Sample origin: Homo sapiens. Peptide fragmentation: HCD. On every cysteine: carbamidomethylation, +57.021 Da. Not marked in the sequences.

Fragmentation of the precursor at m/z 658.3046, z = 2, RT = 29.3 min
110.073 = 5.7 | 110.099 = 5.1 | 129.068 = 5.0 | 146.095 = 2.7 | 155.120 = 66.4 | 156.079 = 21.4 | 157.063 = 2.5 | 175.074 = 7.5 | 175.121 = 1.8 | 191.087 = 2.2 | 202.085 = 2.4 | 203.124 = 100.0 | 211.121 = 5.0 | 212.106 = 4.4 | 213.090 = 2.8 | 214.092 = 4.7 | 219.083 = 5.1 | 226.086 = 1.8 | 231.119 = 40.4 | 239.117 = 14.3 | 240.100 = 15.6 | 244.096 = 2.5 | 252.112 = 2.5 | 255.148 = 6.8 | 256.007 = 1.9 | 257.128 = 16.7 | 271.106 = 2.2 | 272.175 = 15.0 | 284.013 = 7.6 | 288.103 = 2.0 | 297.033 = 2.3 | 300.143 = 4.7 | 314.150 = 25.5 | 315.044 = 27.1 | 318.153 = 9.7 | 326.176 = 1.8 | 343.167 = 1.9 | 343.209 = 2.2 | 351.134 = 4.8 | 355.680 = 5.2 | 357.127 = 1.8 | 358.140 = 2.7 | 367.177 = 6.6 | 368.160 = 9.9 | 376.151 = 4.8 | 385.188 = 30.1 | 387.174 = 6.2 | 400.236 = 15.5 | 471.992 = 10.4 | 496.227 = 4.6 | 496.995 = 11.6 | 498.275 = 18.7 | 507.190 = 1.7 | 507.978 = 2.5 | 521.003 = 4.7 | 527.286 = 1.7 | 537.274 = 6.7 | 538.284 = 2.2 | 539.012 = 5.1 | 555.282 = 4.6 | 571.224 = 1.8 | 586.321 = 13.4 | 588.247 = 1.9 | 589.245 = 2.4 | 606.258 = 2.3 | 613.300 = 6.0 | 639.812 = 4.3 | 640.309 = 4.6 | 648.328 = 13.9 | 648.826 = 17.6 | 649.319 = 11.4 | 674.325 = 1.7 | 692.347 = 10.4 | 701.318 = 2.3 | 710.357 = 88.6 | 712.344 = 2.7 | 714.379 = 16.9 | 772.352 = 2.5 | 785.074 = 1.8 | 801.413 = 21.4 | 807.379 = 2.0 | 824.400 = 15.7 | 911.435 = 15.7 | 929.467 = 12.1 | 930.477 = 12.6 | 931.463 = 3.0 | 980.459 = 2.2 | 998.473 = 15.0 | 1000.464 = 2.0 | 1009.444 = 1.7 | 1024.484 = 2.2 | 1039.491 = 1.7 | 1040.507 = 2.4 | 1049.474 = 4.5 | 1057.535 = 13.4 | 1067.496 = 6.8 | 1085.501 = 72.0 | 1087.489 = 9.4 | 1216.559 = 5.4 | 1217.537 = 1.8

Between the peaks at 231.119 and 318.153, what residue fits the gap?
It works out to 87.034, which fits serine (S) (residue mass 87.032).

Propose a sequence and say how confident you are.
VMSSSNPDLAGTH
Assignment confidence: 99%
Other candidates: -

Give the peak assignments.
110.073 is immonium H, 129.068 is AG internal, 156.079 is y1, 157.063 is SS-18 internal, 175.074 is SS internal, 191.087 is MS-28 internal, 202.085 is SN internal, 203.124 is a2, 212.106 is NP internal, 213.090 is PD internal, 219.083 is MS internal, 231.119 is b2, 239.117 is y2-18, 257.128 is y2, 300.143 is b3-18, 314.150 is y3, 318.153 is b3, 326.176 is PDL internal, 355.680 is y7^2, 367.177 is y4-18, 376.151 is SSSN internal, 385.188 is y4, 387.174 is b4-18, 498.275 is y5, 555.282 is PDLAGT internal, 588.247 is b6-18, 606.258 is b6, 613.300 is y6, 692.347 is y7-18, 710.357 is y7, 807.379 is y8-17, 824.400 is y8, 911.435 is y9, 980.459 is y10-18, 998.473 is y10, 1067.496 is y11-18, 1085.501 is y11
Probable co-eluting peptide: QQQQSGAWGAPR [z=2] - 175.121 is y1, 272.175 is y2, 400.236 is y4, 586.321 is y5, 714.379 is y7, 801.413 is y8, 929.467 is y9, 1057.535 is y10